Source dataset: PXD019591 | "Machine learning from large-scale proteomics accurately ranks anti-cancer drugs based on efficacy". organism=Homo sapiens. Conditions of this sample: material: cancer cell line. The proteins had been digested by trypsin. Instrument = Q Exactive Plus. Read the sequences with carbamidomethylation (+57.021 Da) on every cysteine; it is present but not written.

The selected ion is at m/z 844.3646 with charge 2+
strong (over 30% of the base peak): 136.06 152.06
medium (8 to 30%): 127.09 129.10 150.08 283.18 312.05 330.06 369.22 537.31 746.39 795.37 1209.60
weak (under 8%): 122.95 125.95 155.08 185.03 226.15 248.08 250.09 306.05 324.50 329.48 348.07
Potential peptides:
1) GPKPEPPGS[Phospho]GS[Phospho]PAPPR | 90%
Modifications: phosphorylation on S9 and phosphorylation on S11
Calculated mass: 1686.7168 Da
Mass error: -1.3 ppm
Intensity explained: 20%
Protein match: G patch domain-containing protein 8 (GPATCH8, Q9UKJ3)
Residues: 730-745
Species: Homo sapiens
Observed mass: 1686.715 Da
Labelled peaks: 127.09 [a2]; 155.08 [b2]; 283.18 [b3]; 369.22 [y3]; 537.31 [y5]; 795.37 [p-H3PO4++]